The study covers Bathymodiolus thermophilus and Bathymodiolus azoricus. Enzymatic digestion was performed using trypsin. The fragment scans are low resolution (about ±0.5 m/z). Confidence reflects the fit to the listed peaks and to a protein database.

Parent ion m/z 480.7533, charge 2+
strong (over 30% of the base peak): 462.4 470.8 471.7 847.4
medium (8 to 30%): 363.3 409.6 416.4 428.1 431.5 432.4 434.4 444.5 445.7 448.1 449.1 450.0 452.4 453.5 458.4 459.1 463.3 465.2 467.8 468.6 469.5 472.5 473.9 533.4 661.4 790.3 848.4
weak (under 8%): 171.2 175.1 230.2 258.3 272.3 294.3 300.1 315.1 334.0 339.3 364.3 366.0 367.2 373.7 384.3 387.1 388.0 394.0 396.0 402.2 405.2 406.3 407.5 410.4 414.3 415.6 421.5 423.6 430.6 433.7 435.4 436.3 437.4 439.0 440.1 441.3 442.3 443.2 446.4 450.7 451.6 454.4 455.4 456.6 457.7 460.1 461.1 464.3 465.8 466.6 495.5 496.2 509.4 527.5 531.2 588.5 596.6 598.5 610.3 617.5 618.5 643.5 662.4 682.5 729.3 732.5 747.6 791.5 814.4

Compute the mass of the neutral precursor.
959.492 Da = 2 × (m/z − 1.00728).

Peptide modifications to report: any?
Nope.

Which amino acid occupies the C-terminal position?
Lysine, symbol K.

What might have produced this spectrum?
IGEQVASEK
Est. probability: 0.99

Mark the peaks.
363.3 y(3) | 434.4 y(4) | 533.4 y(5) | 661.4 y(6) | 790.3 y(7) | 847.4 y(8) | 171.2 b(2) | 300.1 b(3) | 428.1 b(4) | 598.5 b(6) | 814.4 b(8) | 471.7 precursor-H2O 2+ | 364.3 y(3) isotope | 435.4 y(4) isotope | 662.4 y(6) isotope | 791.5 y(7) isotope | 848.4 y(8) isotope

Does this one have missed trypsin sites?
No, none.